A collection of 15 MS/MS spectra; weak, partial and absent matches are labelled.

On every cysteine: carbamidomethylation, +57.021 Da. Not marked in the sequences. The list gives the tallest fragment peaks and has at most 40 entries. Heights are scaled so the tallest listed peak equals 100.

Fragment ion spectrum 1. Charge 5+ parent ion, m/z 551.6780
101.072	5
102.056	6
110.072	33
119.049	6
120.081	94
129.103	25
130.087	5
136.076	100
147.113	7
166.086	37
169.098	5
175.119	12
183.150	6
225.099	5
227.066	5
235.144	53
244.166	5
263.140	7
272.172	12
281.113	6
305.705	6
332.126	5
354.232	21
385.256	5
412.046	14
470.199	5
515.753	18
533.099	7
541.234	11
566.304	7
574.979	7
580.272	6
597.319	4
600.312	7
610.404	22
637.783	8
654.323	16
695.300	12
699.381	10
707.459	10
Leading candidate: YVSGTSHALPPTNTHTTTT(ph)PPKLPR (prob. 15%) / YVS(ph)GTSHALPPTNTHTTTTPPKLPR (prob. 15%) / YVSGTS(ph)HALPPTNTHTTTTPPKLPR (prob. 10%) / YVSGTSHALPPT(ph)NTHTTTTPPKLPR (prob. 10%)
The site of the modification is ambiguous.
Marked peaks for the leading candidate: 136.076: imm(Y); 235.144: a2; 110.072: imm(H); 610.404: y5; 354.232: y6^2+; 654.323: b13-H2O^2+; 272.172: y2; 175.119: y1; 707.459: y6; 263.140: b2; 305.705: y5^2+; 385.256: y3; 225.099: SH internal

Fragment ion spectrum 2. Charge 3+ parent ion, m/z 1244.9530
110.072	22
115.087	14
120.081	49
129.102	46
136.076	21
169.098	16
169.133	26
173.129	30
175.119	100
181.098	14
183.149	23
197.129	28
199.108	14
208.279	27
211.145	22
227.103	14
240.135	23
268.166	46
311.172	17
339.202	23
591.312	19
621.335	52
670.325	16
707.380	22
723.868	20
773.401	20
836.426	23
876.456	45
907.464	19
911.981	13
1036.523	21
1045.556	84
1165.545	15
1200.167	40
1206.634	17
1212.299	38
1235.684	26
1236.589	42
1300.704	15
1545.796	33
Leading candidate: VKGDLGHEAEEAPLVPVAAPAAAAEPAASRVS(ph)STLDR (prob. 50%) / VKGDLGHEAEEAPLVPVAAPAAAAEPAAS(ph)RVSSTLDR (prob. 35%)
The site of the modification is ambiguous.
Organism: Neurospora crassa
Marked peaks for the leading candidate: 175.119: y1; 1045.556: y22-H3PO4^2+; 621.335: y12-H3PO4^2+; 268.166: b3-NH3; 876.456: y18-H3PO4^2+; 1236.589: b12; 1200.167: y25-H3PO4^2+; 1212.299: parent-H3PO4^3+; 1545.796: b15; 197.129: VP internal; 169.133: VP-CO internal; 1235.684: y26-H3PO4^2+; 836.426: b8; 240.135: AAP internal; 339.202: PVAA internal; 110.072: imm(H); 211.145: b2-NH3; 707.380: b7; 773.401: b15^2+; 723.868: b14^2+; 907.464: b9; 591.312: y5; 311.172: AAPA internal; 169.098: AP internal; 670.325: y12^2+; 1165.545: b11; 199.108: EP-CO internal; 227.103: EP internal; 911.981: y19-H3PO4^2+

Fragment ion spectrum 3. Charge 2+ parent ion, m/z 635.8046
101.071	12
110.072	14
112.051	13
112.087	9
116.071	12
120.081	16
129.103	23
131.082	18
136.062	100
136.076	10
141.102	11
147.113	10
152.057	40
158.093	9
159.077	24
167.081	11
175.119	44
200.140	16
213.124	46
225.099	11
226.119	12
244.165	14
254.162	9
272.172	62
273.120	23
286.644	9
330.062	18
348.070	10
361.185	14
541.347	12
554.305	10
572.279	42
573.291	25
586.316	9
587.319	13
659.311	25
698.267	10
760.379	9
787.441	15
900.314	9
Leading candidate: SANITIS(ph)NSVGK (prob. 45%) / SANIT(ph)ISNSVGK (prob. 25%) / SANITISNS(ph)VGK (prob. 15%)
The site of the modification is ambiguous.
Organism: Neurospora crassa
Marked peaks for the leading candidate: 573.291: y6-H3PO4; 159.077: b2; 273.120: b3; 129.103: y1-H2O; 131.082: a2; 787.441: y8-H3PO4; 147.113: y1

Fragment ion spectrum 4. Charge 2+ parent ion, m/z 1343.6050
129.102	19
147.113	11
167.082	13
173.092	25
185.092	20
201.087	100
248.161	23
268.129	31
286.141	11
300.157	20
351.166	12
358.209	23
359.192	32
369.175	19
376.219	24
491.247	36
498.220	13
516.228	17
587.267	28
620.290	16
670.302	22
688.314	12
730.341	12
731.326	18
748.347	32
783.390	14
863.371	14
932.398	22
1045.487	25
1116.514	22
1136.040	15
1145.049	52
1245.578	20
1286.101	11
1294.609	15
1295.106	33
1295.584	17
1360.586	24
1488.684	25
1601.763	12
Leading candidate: AEVPSTTEATLKDEALS(ph)DQEDQTK (prob. 99%)
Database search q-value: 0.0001; Organism: Neurospora crassa; Stretches of unproven order: A1-E2, P4-S17
Marked peaks: 201.087: b2; 1145.049: y21-H3PO4^2+; 491.247: y4; 1295.106: parent-H3PO4^2+ iso1; 748.347: y6; 359.192: y3-NH3; 268.129: PST-H2O internal; 587.267: PSTTEA internal; 1488.684: y13-H3PO4; 173.092: a2; 1045.487: y9-H3PO4; 1360.586: y12-H3PO4; 376.219: y3; 358.209: y3-H2O; 248.161: y2; 1116.514: y10-H3PO4; 932.398: y8-H3PO4; 185.092: PS internal; 300.157: b3; 129.102: y1-H2O; 731.326: y6-NH3; 516.228: PSTTE internal; 620.290: y5; 1294.609: parent-H3PO4^2+; 863.371: y7; 167.082: PS-H2O internal; 730.341: y6-H2O; 1601.763: y14-H3PO4; 286.141: PST internal; 147.113: y1

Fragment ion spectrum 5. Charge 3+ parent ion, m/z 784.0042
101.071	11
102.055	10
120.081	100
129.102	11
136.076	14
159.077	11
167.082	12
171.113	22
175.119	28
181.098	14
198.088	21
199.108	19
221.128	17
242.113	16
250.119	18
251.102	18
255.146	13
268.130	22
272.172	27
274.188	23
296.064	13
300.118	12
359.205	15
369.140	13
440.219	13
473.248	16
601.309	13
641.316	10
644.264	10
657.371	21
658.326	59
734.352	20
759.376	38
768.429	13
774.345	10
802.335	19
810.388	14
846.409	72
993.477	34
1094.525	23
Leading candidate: GAS(ph)PSDFGTPTSATFSTGQNSPR (prob. 85%) / GASPSDFGT(ph)PTSATFSTGQNSPR (prob. 5%)
The site of the modification is ambiguous.
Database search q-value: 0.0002; Organism: Neurospora crassa; Stretches of unproven order: G1-S3, P4-A13
Marked peaks for the leading candidate: 120.081: imm(F); 846.409: y8; 658.326: y6; 759.376: y7; 993.477: y9; 175.119: y1; 272.172: y2; 1094.525: y10; 171.113: TP-CO internal; 198.088: b3-H3PO4; 802.335: b9-H3PO4; 199.108: TP internal; 473.248: y4; 359.205: y3; 181.098: TP-H2O internal; 255.146: y2-NH3; 296.064: b3; 601.309: y5; 300.118: PSD internal; 159.077: GT internal; 101.071: a2; 644.264: b7-H3PO4

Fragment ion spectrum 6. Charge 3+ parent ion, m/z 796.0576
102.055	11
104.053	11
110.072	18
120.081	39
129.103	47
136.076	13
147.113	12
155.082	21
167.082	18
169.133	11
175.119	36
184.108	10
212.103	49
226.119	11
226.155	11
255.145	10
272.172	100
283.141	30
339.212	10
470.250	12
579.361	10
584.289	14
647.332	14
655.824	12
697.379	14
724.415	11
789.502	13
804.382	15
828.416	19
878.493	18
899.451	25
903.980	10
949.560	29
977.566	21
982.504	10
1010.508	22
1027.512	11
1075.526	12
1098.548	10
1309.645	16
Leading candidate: TPRPGAVMAEPS(ph)PMASILLDPR (prob. 30%) / TPRPGAVMAEPSPMAS(ph)ILLDPR (prob. 20%) / T(ph)PRPGAVMAEPSPMASILLDPR (prob. 5%)
The site of the modification is ambiguous.
Marked peaks for the leading candidate: 272.172: y2; 175.119: y1; 1010.508: b10; 226.119: PGA internal; 104.053: imm(M); 102.055: imm(E); 255.145: b5^2+

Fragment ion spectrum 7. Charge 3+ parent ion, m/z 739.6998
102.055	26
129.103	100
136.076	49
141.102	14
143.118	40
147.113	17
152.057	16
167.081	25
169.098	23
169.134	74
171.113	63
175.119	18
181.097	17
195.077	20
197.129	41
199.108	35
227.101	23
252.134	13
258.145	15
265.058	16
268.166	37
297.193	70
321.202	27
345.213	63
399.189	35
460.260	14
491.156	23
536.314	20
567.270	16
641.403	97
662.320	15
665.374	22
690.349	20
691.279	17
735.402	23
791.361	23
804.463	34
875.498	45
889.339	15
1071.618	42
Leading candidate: AVSPS(ph)PEPTAEPVAYPAKPTK (prob. 80%) / AVS(ph)PSPEPTAEPVAYPAKPTK (prob. 5%)
The site of the modification is ambiguous.
Organism: Neurospora crassa
Marked peaks for the leading candidate: 129.103: y1-H2O; 641.403: y6; 169.134: PV-CO internal; 297.193: PAK internal; 345.213: y3; 171.113: b2; 136.076: imm(Y); 875.498: y8; 1071.618: y10; 197.129: PV internal; 143.118: a2; 268.166: PVA internal; 399.189: EPTA internal; 199.108: PT internal; 804.463: y7; 321.202: y6^2+; 102.055: imm(E); 735.402: y14^2+; 227.101: PE internal; 169.098: PA internal; 491.156: PS(ph)PE internal; 536.314: y10^2+; 147.113: y1; 181.097: PT-H2O internal; 265.058: PS(ph) internal; 258.145: b3; 141.102: PA-CO internal

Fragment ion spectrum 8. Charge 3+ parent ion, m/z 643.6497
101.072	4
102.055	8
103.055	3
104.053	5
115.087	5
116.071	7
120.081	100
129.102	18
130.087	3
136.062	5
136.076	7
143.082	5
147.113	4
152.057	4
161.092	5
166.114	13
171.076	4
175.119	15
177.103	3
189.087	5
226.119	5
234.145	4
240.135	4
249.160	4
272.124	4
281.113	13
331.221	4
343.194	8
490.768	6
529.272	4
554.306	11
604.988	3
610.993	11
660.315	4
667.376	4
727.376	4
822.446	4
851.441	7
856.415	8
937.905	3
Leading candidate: STTAARPPS(ph)PPTPAADRR (prob. 80%)
Marked peaks: 175.119: y1; 166.114: y2^2+; 610.993: parent-H3PO4^3+; 343.194: y6^2+; 851.441: b9-H3PO4; 490.768: y9^2+; 161.092: a2; 189.087: b2; 272.124: b3-H2O; 331.221: y2; 171.076: b2-H2O; 240.135: PAA internal

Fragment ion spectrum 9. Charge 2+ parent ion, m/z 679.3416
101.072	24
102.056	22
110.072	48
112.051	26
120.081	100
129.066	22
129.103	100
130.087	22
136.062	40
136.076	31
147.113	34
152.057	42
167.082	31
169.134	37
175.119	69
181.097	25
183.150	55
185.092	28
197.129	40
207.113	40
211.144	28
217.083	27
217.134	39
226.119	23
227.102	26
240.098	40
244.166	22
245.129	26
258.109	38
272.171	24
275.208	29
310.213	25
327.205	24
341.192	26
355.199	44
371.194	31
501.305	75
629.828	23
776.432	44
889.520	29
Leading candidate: S(ph)STLIFQPEKK (prob. 55%) / SS(ph)TLIFQPEKK (prob. 30%) / SST(ph)LIFQPEKK (prob. 15%)
The site of the modification is ambiguous.
Organism: Neurospora crassa
Marked peaks for the leading candidate: 120.081: imm(F); 129.103: y1-H2O; 501.305: y4; 355.199: PEK internal; 776.432: y6; 258.109: b3-H3PO4; 147.113: y1; 371.194: b4-H3PO4; 889.520: y7; 275.208: y2; 101.072: imm(Q); 102.056: imm(E); 130.087: y1-NH3

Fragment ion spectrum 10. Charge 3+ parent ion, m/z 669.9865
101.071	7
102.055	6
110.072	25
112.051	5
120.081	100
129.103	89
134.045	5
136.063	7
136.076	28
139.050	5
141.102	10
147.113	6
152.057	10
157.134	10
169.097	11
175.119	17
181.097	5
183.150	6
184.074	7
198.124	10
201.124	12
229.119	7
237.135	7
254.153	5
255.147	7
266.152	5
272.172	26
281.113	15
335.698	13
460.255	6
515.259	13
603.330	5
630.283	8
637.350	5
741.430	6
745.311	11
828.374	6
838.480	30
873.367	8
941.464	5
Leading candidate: KS(ph)PVKPTFAVQDDGGEPR (prob. 80%) / KSPVKPT(ph)FAVQDDGGEPR (prob. 10%)
The site of the modification is ambiguous.
Organism: Neurospora crassa
Marked peaks for the leading candidate: 120.081: imm(F); 272.172: y2; 175.119: y1; 515.259: y5; 745.311: y7; 198.124: b2-H3PO4; 873.367: y8; 630.283: y6; 101.071: imm(Q); 255.147: y2-NH3; 102.055: imm(E)

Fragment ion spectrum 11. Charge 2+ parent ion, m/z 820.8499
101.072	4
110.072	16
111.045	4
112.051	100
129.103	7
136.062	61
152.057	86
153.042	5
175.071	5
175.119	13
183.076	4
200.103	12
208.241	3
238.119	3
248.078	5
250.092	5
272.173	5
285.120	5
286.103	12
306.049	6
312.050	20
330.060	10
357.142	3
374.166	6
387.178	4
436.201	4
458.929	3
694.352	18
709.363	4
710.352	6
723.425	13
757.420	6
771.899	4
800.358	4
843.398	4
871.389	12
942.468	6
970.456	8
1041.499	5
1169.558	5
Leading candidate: NREEAEAAVAQAQS(ph)S (prob. 75%) / NREEAEAAVAQAQSS(ph) (prob. 15%)
The site of the modification is ambiguous.
Organism: Neurospora crassa
Marked peaks for the leading candidate: 871.389: b8; 970.456: b9; 942.468: a9; 374.166: y4-H3PO4; 1169.558: b11; 1041.499: b10; 175.071: y2-H3PO4; 101.072: imm(Q); 843.398: a8; 800.358: b7; 436.201: b8^2+

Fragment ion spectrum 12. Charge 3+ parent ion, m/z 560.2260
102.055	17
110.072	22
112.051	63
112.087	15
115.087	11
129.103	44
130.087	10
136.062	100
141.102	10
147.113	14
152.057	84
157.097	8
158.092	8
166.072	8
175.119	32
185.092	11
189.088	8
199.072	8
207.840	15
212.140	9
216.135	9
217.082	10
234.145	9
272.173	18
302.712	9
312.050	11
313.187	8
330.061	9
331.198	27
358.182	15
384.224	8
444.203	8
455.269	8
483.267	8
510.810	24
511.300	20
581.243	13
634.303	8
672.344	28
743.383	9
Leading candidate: RSS(ph)MSEASEESSPSK (prob. 25%) / RSSMSEAS(ph)EESSPSK (prob. 25%) / RS(ph)SMSEASEESSPSK (prob. 20%) / RSSMS(ph)EASEESSPSK (prob. 15%)
The site of the modification is ambiguous.
Organism: Neurospora crassa
Marked peaks for the leading candidate: 129.103: y1-H2O; 331.198: y3; 102.055: imm(E); 112.087: imm(R-NH3); 147.113: y1; 130.087: y1-NH3; 216.135: y2-H2O; 234.145: y2; 444.203: b4-H3PO4; 634.303: y6; 157.097: y3-H2O^2+; 313.187: y3-H2O

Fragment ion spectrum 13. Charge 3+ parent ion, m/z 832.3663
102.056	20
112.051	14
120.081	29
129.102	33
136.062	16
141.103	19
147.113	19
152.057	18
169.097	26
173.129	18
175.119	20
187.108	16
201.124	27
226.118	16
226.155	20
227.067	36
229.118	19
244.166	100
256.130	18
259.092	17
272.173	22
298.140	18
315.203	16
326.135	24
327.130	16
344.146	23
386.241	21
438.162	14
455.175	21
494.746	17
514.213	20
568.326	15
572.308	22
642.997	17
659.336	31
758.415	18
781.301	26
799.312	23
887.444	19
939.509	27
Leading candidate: (ac)-S(ph)DVEENTVPASEEVEVSADAAPK (prob. 50%) / (ac)-SDVEENT(ph)VPASEEVEVSADAAPK (prob. 20%) / (ac)-SDVEENTVPAS(ph)EEVEVSADAAPK (prob. 20%)
The site of the modification is ambiguous.
Organism: Neurospora crassa
Marked peaks for the leading candidate: 244.166: y2; 227.067: b2-H3PO4; 129.102: y1-H2O; 659.336: y7; 326.135: b3-H3PO4; 799.312: b7-H3PO4; 344.146: DVE internal; 572.308: y6; 386.241: y4; 455.175: b4-H3PO4; 102.056: imm(E); 514.213: PASEE internal; 226.155: y2-H2O; 887.444: y9; 147.113: y1; 256.130: PAS internal; 315.203: y3

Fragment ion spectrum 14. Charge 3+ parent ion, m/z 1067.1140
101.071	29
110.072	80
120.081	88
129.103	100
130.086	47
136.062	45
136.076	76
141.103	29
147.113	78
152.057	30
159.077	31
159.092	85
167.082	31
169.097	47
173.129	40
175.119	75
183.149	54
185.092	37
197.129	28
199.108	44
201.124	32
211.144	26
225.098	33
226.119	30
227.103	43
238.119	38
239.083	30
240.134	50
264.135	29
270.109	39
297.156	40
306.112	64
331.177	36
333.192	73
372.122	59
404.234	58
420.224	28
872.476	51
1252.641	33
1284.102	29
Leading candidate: TGM(ox)M(ox)TPGDFASLQESHEGLS(ph)TEDYVAWK (prob. 20%) / TGM(ox)M(ox)T(ph)PGDFASLQESHEGLSTEDYVAWK (prob. 10%) / TGM(ox)M(ox)TPGDFASLQESHEGLST(ph)EDYVAWK (prob. 10%) / TGM(ox)M(ox)TPGDFASLQES(ph)HEGLSTEDYVAWK (prob. 5%)
The site of the modification is ambiguous.
Marked peaks for the leading candidate: 129.103: y1-H2O; 120.081: imm(F); 159.092: imm(W); 110.072: imm(H); 147.113: y1; 136.076: imm(Y); 333.192: y2; 306.112: b3; 404.234: y3; 130.086: y1-NH3; 270.109: PGD internal; 159.077: b2; 101.071: imm(Q)

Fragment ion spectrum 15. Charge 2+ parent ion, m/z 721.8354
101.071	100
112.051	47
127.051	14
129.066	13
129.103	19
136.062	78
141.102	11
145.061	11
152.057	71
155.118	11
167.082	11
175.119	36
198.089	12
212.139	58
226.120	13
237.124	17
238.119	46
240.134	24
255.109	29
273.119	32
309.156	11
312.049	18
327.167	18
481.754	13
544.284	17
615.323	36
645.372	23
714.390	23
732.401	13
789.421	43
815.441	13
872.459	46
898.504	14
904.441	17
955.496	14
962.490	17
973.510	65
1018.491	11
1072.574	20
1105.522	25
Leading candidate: GSQVTGTVAS(ph)NVSR (prob. 65%) / GSQVTGTVASNVS(ph)R (prob. 35%)
The site of the modification is ambiguous.
Organism: Neurospora crassa
Marked peaks for the leading candidate: 101.071: imm(Q); 973.510: y10-H3PO4; 872.459: y9-H3PO4; 615.323: y6-H3PO4; 175.119: y1; 273.119: b3; 255.109: b3-H2O; 714.390: y7-H3PO4; 1072.574: y11-H3PO4; 544.284: y5-H3PO4; 127.051: b2-H2O; 815.441: y8-H3PO4; 145.061: b2

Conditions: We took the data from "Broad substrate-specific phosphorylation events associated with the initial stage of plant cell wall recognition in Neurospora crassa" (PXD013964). Species sampled: Neurospora crassa. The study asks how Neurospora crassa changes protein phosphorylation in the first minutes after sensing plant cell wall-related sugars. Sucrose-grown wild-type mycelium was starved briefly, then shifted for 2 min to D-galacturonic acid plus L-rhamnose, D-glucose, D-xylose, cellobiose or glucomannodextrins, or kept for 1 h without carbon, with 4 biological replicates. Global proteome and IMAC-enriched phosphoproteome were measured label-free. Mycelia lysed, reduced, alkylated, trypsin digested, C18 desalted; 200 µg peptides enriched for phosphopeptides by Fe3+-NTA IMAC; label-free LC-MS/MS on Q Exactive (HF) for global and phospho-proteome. The digest was prepared with trypsin.